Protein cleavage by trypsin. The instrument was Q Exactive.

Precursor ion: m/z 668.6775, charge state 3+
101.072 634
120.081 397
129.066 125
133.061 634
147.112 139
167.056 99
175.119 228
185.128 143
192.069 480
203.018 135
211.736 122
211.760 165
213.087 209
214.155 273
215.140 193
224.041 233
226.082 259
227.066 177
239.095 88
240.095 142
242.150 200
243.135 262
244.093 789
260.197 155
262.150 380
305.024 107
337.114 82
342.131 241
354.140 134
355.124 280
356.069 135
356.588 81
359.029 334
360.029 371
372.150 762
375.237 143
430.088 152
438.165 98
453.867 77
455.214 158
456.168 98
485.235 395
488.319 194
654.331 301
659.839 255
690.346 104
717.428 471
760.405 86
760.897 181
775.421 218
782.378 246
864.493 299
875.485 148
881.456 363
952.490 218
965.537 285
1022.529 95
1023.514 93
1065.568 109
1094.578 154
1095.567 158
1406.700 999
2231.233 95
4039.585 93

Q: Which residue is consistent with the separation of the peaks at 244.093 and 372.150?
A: Between the peaks lies a gap of 128.057, matching glutamine (Q), for which the residue mass is 128.059.

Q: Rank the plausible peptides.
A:
1) DQQLLPDELAVQHENVR | 0.99

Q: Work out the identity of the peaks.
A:
1406.700: y12
244.093: b2
372.150: b3
101.072: immonium Q
485.235: b4
881.456: y7
654.331: y5
355.124: b3-NH3
226.082: b2-H2O
782.378: y6
342.131: internal PDE
175.119: y1
952.490: y8
227.066: b2-NH3
455.214: internal LPDE
354.140: b3-H2O
1065.568: y9
760.405: y13^2

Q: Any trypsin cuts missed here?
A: No site was missed.